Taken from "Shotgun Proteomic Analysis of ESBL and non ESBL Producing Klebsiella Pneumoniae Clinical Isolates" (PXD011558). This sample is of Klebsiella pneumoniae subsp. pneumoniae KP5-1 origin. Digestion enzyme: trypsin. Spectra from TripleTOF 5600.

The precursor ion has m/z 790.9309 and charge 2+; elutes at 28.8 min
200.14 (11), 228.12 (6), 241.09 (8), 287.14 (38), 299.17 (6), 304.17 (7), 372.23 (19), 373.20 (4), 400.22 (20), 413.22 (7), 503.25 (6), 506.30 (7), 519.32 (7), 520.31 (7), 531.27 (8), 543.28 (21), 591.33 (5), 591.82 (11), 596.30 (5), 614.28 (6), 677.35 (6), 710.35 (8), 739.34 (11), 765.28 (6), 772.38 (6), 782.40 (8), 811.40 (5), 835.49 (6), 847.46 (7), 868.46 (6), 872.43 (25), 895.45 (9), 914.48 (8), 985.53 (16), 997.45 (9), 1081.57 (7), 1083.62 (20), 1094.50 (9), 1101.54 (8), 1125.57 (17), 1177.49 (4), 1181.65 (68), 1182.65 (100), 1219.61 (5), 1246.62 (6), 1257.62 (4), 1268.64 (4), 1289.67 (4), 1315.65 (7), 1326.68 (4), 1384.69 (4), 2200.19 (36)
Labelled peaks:
m/z 543.28: y7
m/z 872.43: y10
m/z 985.53: y11
m/z 1181.65: y13
m/z 591.33: y13^2
m/z 287.14: b3
m/z 400.22: b4
m/z 1289.67: b14-17
m/z 372.23: a4
m/z 299.17: int. ANI
Candidate: TANIPVITIDGPGGAGK
Match confidence: 0.90
PTMs: none; Formula: C69H117N19O23; Intensity explained: 34%; Bonds covered: 5 of 16; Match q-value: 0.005; Species: Klebsiella pneumoniae